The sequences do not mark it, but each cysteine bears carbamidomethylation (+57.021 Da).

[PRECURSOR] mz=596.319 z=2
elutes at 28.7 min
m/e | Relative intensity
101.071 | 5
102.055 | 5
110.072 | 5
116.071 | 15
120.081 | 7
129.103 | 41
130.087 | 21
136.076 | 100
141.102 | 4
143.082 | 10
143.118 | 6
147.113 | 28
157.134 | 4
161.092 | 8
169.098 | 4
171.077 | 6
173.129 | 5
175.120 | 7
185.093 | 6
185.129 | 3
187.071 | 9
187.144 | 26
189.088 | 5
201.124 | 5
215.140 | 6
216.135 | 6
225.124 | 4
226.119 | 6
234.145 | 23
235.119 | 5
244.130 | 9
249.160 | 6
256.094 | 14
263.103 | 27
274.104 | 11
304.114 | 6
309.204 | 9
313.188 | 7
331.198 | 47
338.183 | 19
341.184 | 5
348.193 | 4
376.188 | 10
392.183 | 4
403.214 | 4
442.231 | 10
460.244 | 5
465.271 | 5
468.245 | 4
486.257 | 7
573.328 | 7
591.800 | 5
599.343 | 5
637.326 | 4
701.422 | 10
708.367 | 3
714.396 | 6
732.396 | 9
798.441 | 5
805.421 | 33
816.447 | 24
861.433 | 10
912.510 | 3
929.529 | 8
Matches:
* (+42.01)-GYLDKLEPSK	secure
Elemental formula: C54H86N12O18
Intensity explained: 60%
Backbone bonds with an ion: 8 of 9
Source protein: ATP synthase F(1) complex subunit alpha, mitochondrial (ATP5F1A, P25705)
Protein positions: 494-503
Species: Homo sapiens
Measured neutral mass: 1190.623 Da
Residues the ladder does not order: G1-Y2
Ions assigned: imm(E) at 102.055, y1-18 at 129.103, y1-17 at 130.087, imm(Y) at 136.076, y1 at 147.113, PS internal at 185.093, y2-18 at 216.135, y2 at 234.145, DK internal at 244.130, b2 at 263.103, y3-18 at 313.188, y3 at 331.198, a3 at 348.193, b3 at 376.188, YLD internal at 392.183, y4-18 at 442.231, y4 at 460.244, y8^2 at 465.271, DKLE internal at 486.257, y5 at 573.328, y6 at 701.422, b6 at 732.396, y7-18 at 798.441, y7 at 816.447, b7 at 861.433, y8-17 at 912.510, y8 at 929.529

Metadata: Species of origin: Homo sapiens. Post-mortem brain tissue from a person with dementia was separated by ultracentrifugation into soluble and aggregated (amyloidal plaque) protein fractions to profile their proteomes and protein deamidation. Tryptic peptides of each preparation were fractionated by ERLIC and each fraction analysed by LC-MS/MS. Sample conditions: run type: fraction series; material: post-mortem brain tissue; clinical group: dementia; fraction: ERLIC fraction 06. The proteins underwent trypsin digestion. Note that fragmentation was by HCD.